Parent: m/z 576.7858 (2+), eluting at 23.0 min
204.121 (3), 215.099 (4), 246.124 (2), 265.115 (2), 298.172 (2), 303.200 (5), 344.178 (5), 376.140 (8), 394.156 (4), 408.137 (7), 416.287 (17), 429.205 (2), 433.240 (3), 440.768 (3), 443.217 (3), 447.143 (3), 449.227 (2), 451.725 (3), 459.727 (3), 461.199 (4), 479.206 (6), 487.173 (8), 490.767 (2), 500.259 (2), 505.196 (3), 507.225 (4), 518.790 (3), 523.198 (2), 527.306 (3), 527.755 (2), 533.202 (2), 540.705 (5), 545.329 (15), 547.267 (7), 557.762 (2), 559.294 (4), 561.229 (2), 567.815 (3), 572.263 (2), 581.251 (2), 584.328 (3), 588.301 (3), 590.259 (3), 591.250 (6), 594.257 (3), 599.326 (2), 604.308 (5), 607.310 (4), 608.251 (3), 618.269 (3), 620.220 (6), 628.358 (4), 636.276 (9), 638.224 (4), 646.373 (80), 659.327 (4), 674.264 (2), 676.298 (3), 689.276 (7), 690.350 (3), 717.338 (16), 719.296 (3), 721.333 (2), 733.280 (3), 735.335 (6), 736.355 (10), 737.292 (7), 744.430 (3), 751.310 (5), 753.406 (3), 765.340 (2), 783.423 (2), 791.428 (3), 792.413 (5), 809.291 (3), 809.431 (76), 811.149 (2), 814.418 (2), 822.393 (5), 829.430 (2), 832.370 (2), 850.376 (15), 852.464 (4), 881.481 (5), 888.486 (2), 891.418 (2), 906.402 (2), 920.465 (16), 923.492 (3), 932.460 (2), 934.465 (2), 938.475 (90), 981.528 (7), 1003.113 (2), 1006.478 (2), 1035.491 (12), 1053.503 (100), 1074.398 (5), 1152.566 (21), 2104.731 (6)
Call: VDEYTELVGK
Probability: 99%
Mods: none | Molecular formula: C51H81N11O19 | Calculated monoisotopic mass: 1151.5710 Da | Precursor mass error: -12.1 ppm | Share of listed intensity explained: 63% | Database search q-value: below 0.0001 | Protein: NIPSNAP domain-containing protein (PDIGIT_LOCUS9919, A0A9W4XM99) | Species: Periconia digitata | Neutral mass: 1151.557 Da | Order taken from the database: V8-K10
Fragment annotation: 215.099 [b2] | 265.115 [int YT] | 303.200 [y3] | 344.178 [int TEL] | 394.156 [int EYT] | 408.137 [int DEY] | 416.287 [y4] | 523.198 [int EYTE] | 545.329 [y5] | 608.251 [b5] | 628.358 [y6-H2O] | 646.373 [y6] | 737.292 [b6] | 791.428 [y7-H2O] | 792.413 [y7-NH3] | 809.431 [y7] | 832.370 [b7-H2O] | 850.376 [b7] | 920.465 [y8-H2O] | 938.475 [y8] | 1035.491 [y9-H2O] | 1053.503 [y9] | 1152.566 [parent]

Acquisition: This one is from Periconia digitata. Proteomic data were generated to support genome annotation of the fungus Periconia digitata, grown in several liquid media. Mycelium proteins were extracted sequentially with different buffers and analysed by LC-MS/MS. The sample: strain: Y3 (CNCM I-4278); material: mycelium. Digestion protease: trypsin. The peptides were measured on timsTOF Pro.